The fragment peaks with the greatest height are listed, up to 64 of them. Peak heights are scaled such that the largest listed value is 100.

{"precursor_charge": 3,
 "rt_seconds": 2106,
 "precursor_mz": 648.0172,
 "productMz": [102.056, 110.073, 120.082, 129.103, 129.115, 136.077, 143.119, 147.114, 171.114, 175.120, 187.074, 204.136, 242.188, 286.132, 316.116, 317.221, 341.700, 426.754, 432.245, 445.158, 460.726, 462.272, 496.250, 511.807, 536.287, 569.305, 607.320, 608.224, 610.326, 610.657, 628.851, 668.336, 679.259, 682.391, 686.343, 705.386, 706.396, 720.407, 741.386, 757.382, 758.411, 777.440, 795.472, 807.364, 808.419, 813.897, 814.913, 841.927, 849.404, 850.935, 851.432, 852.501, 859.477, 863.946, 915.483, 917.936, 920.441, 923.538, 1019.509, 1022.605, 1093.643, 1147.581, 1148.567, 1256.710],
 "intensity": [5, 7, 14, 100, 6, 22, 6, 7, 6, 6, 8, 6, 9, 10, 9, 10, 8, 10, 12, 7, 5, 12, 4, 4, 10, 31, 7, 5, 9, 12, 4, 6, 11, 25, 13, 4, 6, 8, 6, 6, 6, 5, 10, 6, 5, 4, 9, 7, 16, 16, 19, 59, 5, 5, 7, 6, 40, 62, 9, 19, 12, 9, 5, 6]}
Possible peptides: {"LKDAEEYAVAGLLHDLGK": "99%"}
Modifications: none; Calculated monoisotopic mass: 1941.0207 Da; Error: +4.6 ppm; Matched intensity: 79%; Residues the ladder does not order: D3-E6
Fragment assignments:
  102.056 imm(E)
  110.073 imm(H)
  129.103 y1-H2O
  136.077 imm(Y)
  143.119 int. AV-CO
  147.114 y1
  171.114 int. AV
  187.074 int. DA
  204.136 y2
  242.188 b2
  316.116 int. DAE
  317.221 y3
  341.700 y6 2+
  426.754 y8 2+
  432.245 y4
  445.158 int. DAEE
  460.726 b8 2+
  462.272 y9 2+
  511.807 y10 2+
  569.305 y5
  610.326 y17 3+
  610.657 y17 3+ M+1
  628.851 y12 2+
  668.336 b6-H2O
  682.391 y6
  686.343 b6
  795.472 y7
  841.927 y16-H2O 2+
  849.404 b7
  850.935 y16 2+
  851.432 y16 2+ M+1
  852.501 y8
  920.441 b8
  923.538 y9
  1019.509 b9
  1022.605 y10
  1093.643 y11
  1147.581 b11
  1256.710 y12

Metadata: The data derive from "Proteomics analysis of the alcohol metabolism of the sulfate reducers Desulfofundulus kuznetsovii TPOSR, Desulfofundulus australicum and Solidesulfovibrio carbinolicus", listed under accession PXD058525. The sample: material: cells; genotype: wild type; treatment: electron donor: ethanol; dose: 20 mM; medium: sulfate basal medium with cobalt and vitamin B12; time: mid-exponential phase. Proteolytic enzyme: trypsin. Recorded with HCD fragmentation (instrument: Orbitrap Exploris 480).